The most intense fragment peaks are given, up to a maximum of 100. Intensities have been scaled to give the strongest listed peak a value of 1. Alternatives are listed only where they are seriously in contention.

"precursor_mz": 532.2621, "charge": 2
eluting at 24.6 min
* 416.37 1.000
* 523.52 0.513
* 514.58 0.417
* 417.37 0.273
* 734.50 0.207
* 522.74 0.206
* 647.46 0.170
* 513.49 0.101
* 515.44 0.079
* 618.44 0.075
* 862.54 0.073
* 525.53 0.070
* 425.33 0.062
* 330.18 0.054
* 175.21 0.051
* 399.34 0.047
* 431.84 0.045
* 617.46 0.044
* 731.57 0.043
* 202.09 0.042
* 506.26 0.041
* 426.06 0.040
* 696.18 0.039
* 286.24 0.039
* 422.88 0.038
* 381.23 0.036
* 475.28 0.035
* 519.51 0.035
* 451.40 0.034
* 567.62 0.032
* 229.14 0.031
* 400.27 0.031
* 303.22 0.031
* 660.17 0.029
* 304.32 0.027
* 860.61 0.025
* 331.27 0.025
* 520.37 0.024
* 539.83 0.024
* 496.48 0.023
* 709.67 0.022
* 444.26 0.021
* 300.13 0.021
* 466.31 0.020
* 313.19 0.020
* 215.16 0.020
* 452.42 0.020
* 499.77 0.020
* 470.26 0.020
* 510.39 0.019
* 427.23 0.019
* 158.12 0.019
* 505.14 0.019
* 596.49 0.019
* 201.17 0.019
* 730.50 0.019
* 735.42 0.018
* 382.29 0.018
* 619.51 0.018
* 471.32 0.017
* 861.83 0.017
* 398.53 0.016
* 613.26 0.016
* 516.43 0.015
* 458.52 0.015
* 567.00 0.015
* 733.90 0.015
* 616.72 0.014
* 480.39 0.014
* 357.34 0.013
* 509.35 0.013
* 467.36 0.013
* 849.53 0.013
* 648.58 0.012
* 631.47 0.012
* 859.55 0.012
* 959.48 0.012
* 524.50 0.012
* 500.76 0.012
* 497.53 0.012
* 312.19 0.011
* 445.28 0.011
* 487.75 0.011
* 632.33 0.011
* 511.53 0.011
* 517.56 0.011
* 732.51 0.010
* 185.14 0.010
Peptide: NSQSPVFER [0.99]
Formula: C45H70N14O16
Error: +0.2 ppm
Observed mass: 1062.510 Da
Residues whose order the peaks leave open: N1-S2, P5-V6, F7-E8
Marked peaks:
175.21 → y1 +R
451.40 → y3 +FE
647.46 → y5 +PV
734.50 → y6 +S
862.54 → y7 +Q
431.84 → y7++
202.09 → b2 +NS
330.18 → b3 +Q
286.24 → y2-H2O
313.19 → b3-NH3
399.34 → b4-H2O
523.52 → precursor-H2O++
648.58 → y5 13C
735.42 → y6 13C

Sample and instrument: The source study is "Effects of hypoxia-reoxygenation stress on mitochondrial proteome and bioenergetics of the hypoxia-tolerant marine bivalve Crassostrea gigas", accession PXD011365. In terms of species, the sample is from Magallana gigas. Sample conditions: material: gill mitochondria. Digestion enzyme: trypsin. Dissociation method: CID. Fragment tolerance: 0.5 m/z.